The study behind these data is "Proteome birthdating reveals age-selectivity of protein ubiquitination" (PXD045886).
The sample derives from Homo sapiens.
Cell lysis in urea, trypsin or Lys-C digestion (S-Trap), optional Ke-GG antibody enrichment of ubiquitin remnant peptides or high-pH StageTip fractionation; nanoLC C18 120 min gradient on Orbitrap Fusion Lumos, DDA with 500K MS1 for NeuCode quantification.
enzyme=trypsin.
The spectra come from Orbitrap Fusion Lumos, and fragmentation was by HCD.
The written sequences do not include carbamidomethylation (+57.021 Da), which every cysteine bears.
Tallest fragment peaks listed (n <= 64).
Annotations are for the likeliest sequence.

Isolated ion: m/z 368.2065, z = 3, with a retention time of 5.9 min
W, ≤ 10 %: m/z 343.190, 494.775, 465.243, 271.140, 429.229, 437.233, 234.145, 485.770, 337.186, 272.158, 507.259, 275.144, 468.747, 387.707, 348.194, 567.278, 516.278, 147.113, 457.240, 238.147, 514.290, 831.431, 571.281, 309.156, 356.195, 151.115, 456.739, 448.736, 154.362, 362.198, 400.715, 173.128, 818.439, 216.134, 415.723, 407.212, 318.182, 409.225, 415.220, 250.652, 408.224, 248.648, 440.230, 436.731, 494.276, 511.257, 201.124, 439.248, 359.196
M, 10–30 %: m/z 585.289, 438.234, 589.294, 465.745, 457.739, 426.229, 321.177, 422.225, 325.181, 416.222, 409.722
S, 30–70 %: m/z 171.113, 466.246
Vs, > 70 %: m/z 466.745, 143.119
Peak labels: nothing assigned
Ranking: no peptide assigned